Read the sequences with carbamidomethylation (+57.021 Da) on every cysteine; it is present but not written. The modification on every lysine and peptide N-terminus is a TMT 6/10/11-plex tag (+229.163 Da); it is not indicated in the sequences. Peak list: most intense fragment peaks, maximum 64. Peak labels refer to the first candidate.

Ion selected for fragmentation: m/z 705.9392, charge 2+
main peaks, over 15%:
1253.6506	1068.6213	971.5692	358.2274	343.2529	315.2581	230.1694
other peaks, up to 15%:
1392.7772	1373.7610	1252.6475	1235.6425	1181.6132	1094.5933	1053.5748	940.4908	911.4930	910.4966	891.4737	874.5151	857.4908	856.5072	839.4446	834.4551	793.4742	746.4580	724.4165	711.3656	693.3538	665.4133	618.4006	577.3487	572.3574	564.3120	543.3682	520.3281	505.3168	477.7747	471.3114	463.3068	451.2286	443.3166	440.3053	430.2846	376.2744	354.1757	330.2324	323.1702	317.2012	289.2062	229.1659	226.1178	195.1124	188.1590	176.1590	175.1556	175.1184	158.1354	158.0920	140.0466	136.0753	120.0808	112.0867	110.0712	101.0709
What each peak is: y7 (1068.62), cleaved tag (230.17), b1 (343.25), a1 (315.26), y6 (971.57), y1 (376.27), y2 (505.32), y3 (618.40), y4 (746.46), internal PQ (226.12), internal PPQQ (451.23), y5 (874.52), y5-H2O (856.51), internal PPQQI (564.31), internal PPQQIE (693.35), internal PPQ (323.17), internal PQQ (354.18), y6-NH3^2 (477.77), b2 (440.31), y5-NH3 (857.49), imm. Q (101.07), b4 (665.41), b5 (793.47), internal PP (195.11)
Suggested sequence: LPPQQIEK 0.99
Chemical formula: C59[13C]8H113N13[15N]2O17; Mass error: -0.7 ppm; Matched intensity: 65%; Bonds covered: 7 of 7; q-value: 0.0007; Precursor neutral mass: 1409.864 Da; Stretches of unproven order: none

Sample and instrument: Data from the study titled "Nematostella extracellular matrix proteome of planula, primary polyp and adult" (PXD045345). Taxonomy: Nematostella vectensis. Sample details: material: decellularized mesoglea (extracellular matrix). Protein digestion was performed with trypsin. MS/MS acquired on Q Exactive.